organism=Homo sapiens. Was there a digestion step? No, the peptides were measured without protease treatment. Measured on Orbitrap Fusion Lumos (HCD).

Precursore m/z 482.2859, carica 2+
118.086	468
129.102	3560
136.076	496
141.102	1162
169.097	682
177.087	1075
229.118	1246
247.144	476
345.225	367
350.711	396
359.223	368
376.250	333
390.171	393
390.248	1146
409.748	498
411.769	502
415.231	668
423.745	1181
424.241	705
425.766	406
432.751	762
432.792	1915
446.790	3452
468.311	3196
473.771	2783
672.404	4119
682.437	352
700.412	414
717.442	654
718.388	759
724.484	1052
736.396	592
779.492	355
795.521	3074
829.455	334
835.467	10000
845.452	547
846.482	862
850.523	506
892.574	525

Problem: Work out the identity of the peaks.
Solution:
118.086 → y1+ +V
672.404 → y6+
835.467 → y7+ +Y
717.442 → b6+
359.223 → b6++
846.482 → b7+ +E
423.745 → b7++
229.118 → y2-H2O+
700.412 → b6-NH3+
350.711 → b6-NH3++
829.455 → b7-NH3+
415.231 → b7-NH3++
473.771 → p-NH3++
136.076 → immonium Y

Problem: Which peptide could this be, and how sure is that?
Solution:
1) KYGRIVEV: 98%

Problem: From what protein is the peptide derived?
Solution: RNA-binding motif protein, X chromosome (RBMX, P38159), residues 30 to 37; number of other genes with the same peptide: 2.